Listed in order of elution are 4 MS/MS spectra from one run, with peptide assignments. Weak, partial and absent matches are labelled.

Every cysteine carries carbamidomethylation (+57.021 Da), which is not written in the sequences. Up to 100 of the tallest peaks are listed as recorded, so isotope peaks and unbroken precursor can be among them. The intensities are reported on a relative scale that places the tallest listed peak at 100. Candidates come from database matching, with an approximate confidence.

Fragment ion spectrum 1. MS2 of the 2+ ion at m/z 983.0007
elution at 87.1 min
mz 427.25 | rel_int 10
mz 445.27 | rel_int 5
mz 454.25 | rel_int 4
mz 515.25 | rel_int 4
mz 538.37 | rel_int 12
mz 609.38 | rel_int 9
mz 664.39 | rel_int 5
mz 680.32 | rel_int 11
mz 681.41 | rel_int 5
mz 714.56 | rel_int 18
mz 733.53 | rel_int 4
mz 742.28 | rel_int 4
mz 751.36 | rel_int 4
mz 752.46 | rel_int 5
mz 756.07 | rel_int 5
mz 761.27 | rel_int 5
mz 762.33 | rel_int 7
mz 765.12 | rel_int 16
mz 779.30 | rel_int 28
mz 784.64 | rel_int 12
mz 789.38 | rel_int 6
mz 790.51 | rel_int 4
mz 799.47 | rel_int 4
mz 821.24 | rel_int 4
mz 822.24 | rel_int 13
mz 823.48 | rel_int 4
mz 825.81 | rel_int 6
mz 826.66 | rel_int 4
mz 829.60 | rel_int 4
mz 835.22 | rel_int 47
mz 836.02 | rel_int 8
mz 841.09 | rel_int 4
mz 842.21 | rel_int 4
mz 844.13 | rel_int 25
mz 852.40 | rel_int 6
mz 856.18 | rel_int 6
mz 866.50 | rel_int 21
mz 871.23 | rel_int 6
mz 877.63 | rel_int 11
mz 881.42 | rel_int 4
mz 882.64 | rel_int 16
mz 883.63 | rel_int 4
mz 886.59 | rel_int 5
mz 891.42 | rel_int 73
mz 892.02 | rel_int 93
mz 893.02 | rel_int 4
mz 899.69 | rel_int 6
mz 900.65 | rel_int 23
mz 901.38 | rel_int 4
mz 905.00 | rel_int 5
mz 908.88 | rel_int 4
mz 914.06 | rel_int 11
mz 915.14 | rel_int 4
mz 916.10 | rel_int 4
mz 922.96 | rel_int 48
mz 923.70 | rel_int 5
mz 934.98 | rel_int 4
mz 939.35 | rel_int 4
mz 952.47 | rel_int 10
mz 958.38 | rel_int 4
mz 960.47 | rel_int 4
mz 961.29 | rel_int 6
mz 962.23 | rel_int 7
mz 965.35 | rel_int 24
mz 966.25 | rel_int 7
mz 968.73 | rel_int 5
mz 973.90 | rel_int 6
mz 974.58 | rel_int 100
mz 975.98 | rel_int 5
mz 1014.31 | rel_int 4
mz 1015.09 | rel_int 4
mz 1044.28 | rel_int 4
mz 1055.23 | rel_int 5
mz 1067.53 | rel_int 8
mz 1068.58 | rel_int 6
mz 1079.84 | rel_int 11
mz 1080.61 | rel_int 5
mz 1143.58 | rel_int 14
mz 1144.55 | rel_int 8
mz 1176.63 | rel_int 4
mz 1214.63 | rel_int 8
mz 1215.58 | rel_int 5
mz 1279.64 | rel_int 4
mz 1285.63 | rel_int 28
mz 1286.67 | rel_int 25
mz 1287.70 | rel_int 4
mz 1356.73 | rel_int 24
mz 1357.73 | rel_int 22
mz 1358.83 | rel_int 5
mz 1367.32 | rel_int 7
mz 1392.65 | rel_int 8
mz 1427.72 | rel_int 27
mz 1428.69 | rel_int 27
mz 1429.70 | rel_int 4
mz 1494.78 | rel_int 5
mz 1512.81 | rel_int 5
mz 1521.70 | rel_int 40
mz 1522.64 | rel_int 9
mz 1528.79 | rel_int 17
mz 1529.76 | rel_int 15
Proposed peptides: {"AVVEVDESGTRAAAATGTIF": "99%"}
Annotated peaks: 538.37 = y5; 609.38 = y6; 680.32 = y7; 681.41 = y7+i; 714.56 = b15^2; 742.28 = b7; 751.36 = y8; 765.12 = b16^2; 844.13 = b18^2; 900.65 = b19^2; 960.47 = y10-H2O; 1143.58 = b11; 1144.55 = b11+i; 1214.63 = b12; 1215.58 = b12+i; 1285.63 = b13; 1286.67 = b13+i; 1356.73 = b14; 1357.73 = b14+i; 1427.72 = b15; 1428.69 = b15+i; 1528.79 = b16; 1529.76 = b16+i

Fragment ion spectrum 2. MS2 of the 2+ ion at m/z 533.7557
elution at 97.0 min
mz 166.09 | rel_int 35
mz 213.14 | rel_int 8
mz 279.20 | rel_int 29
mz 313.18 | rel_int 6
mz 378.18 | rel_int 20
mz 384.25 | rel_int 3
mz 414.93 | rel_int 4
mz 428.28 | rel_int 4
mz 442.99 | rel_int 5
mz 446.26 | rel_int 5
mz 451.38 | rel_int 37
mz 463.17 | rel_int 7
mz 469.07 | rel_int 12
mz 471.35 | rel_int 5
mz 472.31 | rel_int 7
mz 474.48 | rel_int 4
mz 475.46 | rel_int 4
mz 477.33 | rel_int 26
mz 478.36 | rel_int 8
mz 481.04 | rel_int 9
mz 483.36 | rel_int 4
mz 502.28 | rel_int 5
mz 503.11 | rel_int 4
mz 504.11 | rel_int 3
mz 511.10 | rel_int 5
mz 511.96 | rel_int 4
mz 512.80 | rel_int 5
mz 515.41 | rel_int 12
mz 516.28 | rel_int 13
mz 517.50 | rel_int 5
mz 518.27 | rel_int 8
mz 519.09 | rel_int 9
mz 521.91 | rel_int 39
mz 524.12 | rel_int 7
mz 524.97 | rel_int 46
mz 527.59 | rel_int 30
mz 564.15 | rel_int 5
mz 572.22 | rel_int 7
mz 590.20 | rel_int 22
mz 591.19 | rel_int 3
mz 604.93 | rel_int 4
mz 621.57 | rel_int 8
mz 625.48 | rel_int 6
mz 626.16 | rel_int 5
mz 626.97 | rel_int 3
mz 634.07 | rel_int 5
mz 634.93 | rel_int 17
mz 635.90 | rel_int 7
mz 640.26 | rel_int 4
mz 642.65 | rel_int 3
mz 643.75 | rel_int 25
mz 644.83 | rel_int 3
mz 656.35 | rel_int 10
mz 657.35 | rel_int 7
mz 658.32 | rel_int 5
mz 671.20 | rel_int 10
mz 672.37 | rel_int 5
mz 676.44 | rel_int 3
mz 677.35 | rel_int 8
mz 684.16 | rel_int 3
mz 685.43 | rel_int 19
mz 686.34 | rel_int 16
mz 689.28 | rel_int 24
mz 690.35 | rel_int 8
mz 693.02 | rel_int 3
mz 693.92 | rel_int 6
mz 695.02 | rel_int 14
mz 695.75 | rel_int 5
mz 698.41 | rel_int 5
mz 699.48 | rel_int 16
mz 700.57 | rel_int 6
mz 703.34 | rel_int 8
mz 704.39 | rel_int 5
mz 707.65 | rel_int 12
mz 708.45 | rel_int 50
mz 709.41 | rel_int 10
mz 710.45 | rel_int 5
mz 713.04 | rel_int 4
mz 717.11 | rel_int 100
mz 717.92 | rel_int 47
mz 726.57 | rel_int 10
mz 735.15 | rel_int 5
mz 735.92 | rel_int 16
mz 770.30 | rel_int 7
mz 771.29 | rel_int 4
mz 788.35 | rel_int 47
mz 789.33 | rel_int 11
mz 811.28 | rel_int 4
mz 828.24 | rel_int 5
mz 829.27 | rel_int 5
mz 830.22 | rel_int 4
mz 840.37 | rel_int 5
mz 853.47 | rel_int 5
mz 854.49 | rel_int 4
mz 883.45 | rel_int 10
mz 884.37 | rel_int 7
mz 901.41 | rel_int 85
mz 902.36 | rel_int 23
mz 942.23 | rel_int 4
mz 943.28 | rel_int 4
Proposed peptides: {"DDQSGSVVIF": "99%"}
Annotated peaks: 166.09 = y1; 213.14 = b2-H2O; 279.20 = y2; 378.18 = y3; 446.26 = b4; 477.33 = y4; 478.36 = y4+i; 524.97 = precursor-H2O^2; 572.22 = b6-H2O; 590.20 = b6; 591.19 = b6+i; 671.20 = b7-H2O; 672.37 = b7-H2O+i; 689.28 = b7; 708.45 = y7; 709.41 = y7+i; 770.30 = b8-H2O; 788.35 = b8; 789.33 = b8+i; 883.45 = b9-H2O; 901.41 = b9; 902.36 = b9+i

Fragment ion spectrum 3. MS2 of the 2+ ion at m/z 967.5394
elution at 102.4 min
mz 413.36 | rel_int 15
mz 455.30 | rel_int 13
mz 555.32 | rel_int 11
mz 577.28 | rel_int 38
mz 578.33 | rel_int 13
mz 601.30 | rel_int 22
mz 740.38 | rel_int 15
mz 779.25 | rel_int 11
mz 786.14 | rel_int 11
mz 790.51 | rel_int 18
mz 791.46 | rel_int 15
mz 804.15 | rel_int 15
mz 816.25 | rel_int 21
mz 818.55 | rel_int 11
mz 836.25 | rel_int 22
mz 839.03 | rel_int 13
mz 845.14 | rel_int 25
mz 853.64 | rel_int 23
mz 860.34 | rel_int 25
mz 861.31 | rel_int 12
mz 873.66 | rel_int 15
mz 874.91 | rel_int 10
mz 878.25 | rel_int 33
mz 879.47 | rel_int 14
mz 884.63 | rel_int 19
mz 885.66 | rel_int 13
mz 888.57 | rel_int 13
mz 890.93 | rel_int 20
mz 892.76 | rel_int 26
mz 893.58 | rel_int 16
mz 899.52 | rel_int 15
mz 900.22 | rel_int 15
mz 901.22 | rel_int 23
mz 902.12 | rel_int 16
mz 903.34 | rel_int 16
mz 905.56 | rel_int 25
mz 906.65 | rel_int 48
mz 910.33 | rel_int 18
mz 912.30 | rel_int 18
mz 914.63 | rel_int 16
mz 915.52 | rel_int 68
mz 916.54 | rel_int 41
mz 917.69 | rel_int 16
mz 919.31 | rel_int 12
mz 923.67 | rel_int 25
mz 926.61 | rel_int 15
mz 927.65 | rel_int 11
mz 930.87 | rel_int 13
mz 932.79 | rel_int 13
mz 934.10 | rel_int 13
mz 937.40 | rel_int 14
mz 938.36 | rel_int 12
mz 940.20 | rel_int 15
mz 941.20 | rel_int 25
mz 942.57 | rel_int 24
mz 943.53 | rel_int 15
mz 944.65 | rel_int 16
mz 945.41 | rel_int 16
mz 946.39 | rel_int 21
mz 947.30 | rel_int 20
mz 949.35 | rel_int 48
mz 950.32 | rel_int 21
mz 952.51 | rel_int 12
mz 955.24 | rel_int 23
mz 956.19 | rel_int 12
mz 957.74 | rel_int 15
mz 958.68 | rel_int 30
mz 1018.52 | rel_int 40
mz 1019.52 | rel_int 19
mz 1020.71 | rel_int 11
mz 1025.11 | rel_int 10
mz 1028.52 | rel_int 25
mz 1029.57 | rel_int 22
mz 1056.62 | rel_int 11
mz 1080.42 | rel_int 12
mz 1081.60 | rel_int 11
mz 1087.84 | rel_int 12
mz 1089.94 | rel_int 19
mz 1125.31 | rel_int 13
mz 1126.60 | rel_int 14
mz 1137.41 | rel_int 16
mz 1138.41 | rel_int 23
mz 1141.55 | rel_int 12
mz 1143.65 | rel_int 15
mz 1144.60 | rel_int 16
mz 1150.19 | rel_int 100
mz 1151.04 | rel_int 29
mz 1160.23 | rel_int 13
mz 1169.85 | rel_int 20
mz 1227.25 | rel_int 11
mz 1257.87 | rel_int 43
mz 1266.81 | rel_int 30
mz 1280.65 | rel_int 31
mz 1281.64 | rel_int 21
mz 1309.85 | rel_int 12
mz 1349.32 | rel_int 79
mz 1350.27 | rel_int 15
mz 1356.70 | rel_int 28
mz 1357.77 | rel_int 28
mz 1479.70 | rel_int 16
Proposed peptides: {"NLVVQVHDLPQIPASRF isolated at M+1": "98%"}
Annotated peaks: 577.28 = y5; 578.33 = y5+i; 790.51 = b7; 818.55 = y7; 853.64 = y15^2; 905.56 = b8; 915.52 = y8; 916.54 = y8+i; 1018.52 = b9; 1019.52 = b9+i; 1028.52 = y9; 1126.60 = y10-NH3; 1143.65 = y10; 1280.65 = y11; 1281.64 = y11+i; 1356.70 = b12; 1357.77 = b12+i

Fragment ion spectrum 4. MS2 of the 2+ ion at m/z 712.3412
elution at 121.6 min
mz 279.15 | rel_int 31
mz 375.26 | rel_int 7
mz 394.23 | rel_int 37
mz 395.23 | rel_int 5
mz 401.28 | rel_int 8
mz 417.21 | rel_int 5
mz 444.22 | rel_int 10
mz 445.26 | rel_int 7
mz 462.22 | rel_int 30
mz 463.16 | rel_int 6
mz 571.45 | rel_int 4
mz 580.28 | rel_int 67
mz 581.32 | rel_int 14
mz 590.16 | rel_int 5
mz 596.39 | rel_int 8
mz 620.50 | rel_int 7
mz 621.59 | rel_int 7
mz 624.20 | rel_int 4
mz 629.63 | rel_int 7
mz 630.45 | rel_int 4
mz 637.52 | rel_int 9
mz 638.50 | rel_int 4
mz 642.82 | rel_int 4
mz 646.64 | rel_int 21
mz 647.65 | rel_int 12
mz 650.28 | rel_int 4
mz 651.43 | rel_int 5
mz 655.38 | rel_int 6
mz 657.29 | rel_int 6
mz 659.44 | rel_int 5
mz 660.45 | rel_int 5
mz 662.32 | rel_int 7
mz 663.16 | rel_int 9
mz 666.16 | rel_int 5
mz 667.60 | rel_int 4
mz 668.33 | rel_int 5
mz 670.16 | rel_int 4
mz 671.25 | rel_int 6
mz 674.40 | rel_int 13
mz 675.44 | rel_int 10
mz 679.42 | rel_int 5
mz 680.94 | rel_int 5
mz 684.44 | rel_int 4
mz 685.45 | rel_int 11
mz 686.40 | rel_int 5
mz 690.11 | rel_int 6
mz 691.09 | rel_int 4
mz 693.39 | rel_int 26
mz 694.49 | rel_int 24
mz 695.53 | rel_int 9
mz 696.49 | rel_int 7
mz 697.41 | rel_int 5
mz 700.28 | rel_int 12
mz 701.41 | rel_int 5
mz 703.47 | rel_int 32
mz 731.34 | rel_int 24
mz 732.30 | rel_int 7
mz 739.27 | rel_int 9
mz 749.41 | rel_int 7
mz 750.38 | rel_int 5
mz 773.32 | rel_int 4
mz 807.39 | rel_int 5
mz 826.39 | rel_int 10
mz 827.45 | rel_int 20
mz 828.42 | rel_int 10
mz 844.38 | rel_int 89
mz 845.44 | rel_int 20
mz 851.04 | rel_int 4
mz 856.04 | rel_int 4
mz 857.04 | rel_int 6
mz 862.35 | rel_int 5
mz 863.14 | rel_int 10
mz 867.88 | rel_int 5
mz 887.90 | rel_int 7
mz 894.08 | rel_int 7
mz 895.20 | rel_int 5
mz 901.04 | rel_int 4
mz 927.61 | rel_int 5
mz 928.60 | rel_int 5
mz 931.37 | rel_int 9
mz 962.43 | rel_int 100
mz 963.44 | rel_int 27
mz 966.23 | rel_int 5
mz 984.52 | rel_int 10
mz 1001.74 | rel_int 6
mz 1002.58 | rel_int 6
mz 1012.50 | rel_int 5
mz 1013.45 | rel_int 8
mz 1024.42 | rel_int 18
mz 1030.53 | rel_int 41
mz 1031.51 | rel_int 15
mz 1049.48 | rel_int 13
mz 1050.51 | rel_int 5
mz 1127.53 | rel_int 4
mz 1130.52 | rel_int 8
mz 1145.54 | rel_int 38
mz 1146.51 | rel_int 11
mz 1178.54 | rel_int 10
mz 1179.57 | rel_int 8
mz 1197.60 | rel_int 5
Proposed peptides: {"LNFSPGN(deam)LSVDPY": "80%"}
Annotated peaks: 279.15 = y2; 375.26 = b3; 394.23 = y3; 395.23 = y3+i; 444.22 = b4-H2O; 462.22 = b4; 463.16 = b4+i; 580.28 = y5; 581.32 = y5+i; 693.39 = y6; 703.47 = precursor-H2O^2; 731.34 = b7; 732.30 = b7+i; 826.39 = b8-H2O; 827.45 = b8-NH3; 828.42 = b8-NH3+i; 844.38 = b8; 845.44 = b8+i; 931.37 = b9; 962.43 = y9; 963.44 = y9+i; 1012.50 = b10-H2O; 1013.45 = b10-NH3; 1030.53 = b10; 1049.48 = y10; 1050.51 = y10+i; 1127.53 = b11-H2O; 1145.54 = b11; 1146.51 = b11+i; 1178.54 = y11-H2O

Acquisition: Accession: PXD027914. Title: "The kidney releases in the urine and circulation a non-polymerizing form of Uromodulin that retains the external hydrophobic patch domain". The biological material was derived from Homo sapiens. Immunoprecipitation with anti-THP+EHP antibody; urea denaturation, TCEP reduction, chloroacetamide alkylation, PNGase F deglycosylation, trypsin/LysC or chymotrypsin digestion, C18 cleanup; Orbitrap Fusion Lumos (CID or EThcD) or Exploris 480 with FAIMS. Experimental condition: method: Orbitrap Fusion Lumos, chymotrypsin digest, CID. The digest was prepared with chymotrypsin. Dissociation method: CID. Fragment masses are of low resolution, good to about 0.5 m/z.